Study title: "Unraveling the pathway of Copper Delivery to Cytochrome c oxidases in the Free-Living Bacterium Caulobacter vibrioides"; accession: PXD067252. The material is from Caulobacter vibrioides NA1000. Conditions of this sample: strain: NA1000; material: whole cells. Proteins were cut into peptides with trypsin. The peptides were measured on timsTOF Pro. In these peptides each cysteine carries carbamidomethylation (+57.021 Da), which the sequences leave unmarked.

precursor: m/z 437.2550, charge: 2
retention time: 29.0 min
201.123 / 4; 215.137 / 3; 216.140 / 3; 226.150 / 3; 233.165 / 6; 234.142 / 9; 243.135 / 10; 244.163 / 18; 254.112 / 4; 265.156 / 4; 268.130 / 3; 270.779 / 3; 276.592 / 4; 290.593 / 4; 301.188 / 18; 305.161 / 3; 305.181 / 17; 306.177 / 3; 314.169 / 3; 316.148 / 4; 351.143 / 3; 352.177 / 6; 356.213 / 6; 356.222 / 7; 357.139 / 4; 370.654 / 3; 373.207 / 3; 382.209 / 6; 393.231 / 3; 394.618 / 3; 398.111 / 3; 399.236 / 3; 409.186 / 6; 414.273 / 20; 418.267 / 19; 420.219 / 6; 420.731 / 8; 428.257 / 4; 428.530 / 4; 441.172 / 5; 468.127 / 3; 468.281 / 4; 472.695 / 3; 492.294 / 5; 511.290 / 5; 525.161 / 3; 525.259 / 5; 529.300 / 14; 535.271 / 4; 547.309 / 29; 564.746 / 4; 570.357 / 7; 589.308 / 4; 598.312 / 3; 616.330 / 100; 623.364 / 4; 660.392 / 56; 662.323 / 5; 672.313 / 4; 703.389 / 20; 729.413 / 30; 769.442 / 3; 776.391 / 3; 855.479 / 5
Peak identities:
y2	234.14
y3	305.18
y4	418.27
y5	547.31
y6	660.39
y4-NH3^2	201.12
y5-H2O	529.30
y5-H2O^2	265.16
int. ELA	314.17
Best match: NVLELASK
Chance of being right: 99%
Modified residues: none | Intensity explained: 27% | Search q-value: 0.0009 | Organism: Caulobacter vibrioides | Observed mass: 872.495 Da | Order taken from the database: N1-V2, S7-K8